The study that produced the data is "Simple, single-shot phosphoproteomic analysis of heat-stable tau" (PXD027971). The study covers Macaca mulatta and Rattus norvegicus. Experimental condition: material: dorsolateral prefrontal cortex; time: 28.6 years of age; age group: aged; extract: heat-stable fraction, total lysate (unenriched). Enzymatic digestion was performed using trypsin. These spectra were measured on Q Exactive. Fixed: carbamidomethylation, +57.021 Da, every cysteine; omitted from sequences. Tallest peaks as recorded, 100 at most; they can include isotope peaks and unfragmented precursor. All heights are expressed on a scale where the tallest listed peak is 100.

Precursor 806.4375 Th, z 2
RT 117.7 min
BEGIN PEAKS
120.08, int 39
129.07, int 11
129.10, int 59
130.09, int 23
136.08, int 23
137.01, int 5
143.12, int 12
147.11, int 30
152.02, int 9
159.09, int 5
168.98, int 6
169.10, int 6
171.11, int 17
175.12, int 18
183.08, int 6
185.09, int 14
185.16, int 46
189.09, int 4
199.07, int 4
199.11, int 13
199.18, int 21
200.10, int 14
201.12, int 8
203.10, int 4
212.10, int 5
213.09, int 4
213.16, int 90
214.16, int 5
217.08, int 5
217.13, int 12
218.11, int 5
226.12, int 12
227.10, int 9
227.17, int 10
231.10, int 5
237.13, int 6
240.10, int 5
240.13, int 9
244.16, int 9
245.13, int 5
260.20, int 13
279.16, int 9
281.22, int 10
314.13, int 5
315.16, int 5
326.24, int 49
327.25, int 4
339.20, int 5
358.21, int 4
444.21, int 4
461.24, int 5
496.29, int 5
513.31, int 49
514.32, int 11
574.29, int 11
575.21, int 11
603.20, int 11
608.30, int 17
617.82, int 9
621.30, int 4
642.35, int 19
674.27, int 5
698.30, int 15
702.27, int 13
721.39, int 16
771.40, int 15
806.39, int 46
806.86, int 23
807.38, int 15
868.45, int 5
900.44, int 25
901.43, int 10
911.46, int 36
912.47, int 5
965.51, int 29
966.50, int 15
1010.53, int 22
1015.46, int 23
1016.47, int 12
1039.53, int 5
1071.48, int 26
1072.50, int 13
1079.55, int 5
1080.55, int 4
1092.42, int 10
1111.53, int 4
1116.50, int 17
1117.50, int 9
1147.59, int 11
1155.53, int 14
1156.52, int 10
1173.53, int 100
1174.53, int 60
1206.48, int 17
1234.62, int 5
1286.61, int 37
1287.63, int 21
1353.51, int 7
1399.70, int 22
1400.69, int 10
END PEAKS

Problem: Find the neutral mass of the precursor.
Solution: Using (m/z − 1.00728) × 2, the mass is 1610.860 Da.

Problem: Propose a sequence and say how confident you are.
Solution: LVLLGTDEEEPQLR
ID confidence: 90%

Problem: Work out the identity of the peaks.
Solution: y1 = 175.12, a2 = 185.16, b2 = 213.16, b2 isotope = 214.16, b3 = 326.24, b3 isotope = 327.25, int. PQL = 339.20, y4-NH3 = 496.29, y4 = 513.31, y4 isotope = 514.32, y5 = 642.35, y6 = 771.40, y7 = 900.44, y7 isotope = 901.43, y8 = 1015.46, y8 isotope = 1016.47, y9 = 1116.50, y9 isotope = 1117.50, y10-H2O = 1155.53, y10-H2O isotope = 1156.52, y10 = 1173.53, y10 isotope = 1174.53, y11 = 1286.61, y11 isotope = 1287.63, y12 = 1399.70